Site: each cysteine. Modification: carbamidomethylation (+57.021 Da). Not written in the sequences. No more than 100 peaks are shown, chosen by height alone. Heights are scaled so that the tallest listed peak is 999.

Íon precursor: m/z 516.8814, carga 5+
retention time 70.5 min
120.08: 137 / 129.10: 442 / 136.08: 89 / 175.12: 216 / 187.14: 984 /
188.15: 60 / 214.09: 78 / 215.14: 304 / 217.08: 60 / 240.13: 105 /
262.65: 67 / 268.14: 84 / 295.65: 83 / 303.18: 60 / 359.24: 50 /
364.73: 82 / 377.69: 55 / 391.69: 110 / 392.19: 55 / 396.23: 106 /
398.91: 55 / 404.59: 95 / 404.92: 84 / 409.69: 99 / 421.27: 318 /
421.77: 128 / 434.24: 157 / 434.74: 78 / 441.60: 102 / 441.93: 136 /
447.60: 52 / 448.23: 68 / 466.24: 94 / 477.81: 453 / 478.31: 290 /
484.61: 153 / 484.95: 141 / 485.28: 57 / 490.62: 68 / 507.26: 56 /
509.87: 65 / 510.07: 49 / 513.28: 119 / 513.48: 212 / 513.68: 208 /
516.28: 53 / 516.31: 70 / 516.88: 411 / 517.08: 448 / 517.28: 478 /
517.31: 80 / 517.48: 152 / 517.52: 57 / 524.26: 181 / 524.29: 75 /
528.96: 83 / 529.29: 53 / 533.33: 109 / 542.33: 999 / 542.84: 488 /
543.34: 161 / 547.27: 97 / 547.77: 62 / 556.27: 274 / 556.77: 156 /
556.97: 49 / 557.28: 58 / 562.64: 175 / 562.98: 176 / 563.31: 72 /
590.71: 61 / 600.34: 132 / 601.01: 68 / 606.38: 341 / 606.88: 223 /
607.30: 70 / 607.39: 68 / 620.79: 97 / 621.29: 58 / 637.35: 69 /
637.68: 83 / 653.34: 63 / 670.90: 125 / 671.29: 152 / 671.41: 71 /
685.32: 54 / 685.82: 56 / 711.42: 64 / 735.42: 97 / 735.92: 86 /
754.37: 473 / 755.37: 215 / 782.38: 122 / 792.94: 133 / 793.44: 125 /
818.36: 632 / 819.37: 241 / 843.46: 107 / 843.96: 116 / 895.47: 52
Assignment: [-17.0265]-QRKQEELTDEEKEIINRVIAR
Est. probability: 0.99
Mods: cyclisation to pyroglutamate on the N-terminus
Theoretical neutral mass: 2579.3667 Da
Mass error: +1.5 ppm
Taxon: Homo sapiens
Fragment annotation:
175.12: y1
359.24: y3
364.73: y6++
421.27: y7++
477.81: y8++
542.33: y9++
606.38: y10++
404.59: y10+++
670.90: y11++
447.60: y11+++
735.42: y12++
490.62: y12+++
792.94: y13++
528.96: y13+++
843.46: y14++
562.64: y14+++
600.34: y15+++
268.14: b2
396.23: b3
524.29: b4
262.65: b4++
653.34: b5
782.38: b6
391.69: b6++
895.47: b7
448.23: b7++
556.27: b9++
620.79: b10++
685.32: b11++
711.42: y6-NH3
533.33: y9-H2O++
507.26: b4-NH3
547.27: b9-H2O++
513.28: prec-H2O^5
513.48: prec-NH3^5
516.88: prec^5
187.14: int LT-CO
215.14: int LT
217.08: int TD
188.15: int LT-CO isotope
392.19: b6++ isotope
404.92: y10+++ isotope
421.77: y7++ isotope
478.31: y8++ isotope
513.68: prec-NH3^5 isotope
517.08: prec^5 isotope
517.28: prec^5 2nd isotope
517.48: prec^5 3rd isotope
529.29: y13+++ isotope
542.84: y9++ isotope
543.34: y9++ 2nd isotope
547.77: b9-H2O++ isotope
556.77: b9++ isotope
557.28: b9++ 2nd isotope
562.98: y14+++ isotope
563.31: y14+++ 2nd isotope
606.88: y10++ isotope
607.39: y10++ 2nd isotope
621.29: b10++ isotope
671.41: y11++ isotope
685.82: b11++ isotope
735.92: y12++ isotope
793.44: y13++ isotope
843.96: y14++ isotope

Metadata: Sample source (organism): Homo sapiens. Experimental condition: clinical group: histologically normal; time: adult; material: frontal cortex; extract: basic reversed-phase peptide fractionation; method: basic reversed-phase fractionation, LTQ Orbitrap Elite; fraction: 21. Proteins were cut into peptides with trypsin. MS/MS fragmentation: HCD.